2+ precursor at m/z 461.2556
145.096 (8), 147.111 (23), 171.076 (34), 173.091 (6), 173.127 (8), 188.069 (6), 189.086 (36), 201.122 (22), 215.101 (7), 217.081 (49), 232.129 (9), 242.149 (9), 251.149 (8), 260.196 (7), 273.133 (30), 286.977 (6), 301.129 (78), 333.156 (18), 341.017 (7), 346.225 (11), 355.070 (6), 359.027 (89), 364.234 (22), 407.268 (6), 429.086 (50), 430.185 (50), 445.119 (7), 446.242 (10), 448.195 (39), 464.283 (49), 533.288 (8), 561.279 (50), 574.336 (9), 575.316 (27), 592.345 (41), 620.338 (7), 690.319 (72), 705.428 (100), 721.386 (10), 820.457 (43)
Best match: TDIQGFLK
Confidence: 99%
Modified residues: none
Formula: C42H68N10O13
Explained intensity: 38%
Protein: Nuclear pore complex protein Nup93 (NUP93, Q8N1F7)
Position in protein: 96-103
Order taken from the database: none
Fragment annotation: 705.43 y6, 217.08 b2, 464.28 y4, 820.46 y7, 592.35 y5, 189.09 a2, 575.32 y5-NH3, 147.11 y1, 333.16 QGF internal, 446.24 IQGF internal, 260.20 y2, 407.27 y3

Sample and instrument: The origin of the sample is Homo sapiens. The study develops a BioID proximity-labelling design for endogenous p53 in which a T2A-BirA* module is knocked into the TP53 locus and a base editor converts T2A cleavage into a p53-BirA* fusion, giving isogenic control and bait populations. Endogenous-design samples are compared with forced overexpression of p53-BirA* and parental controls by label-free quantification after doxorubicin treatment, in biological triplicate. Sample conditions: strain: HCT116; material: cells; treatment: doxorubicin and biotin; dose: doxorubicin 1 µM; biotin 50 µM; time: 24 h; medium: McCoy's 5A with dialyzed FBS; extract: streptavidin enrichment of biotinylated proteins. Peptides were produced with trypsin as the protease. Spectrometer: Q Exactive. Note that fragments of known charge are reported as if singly charged.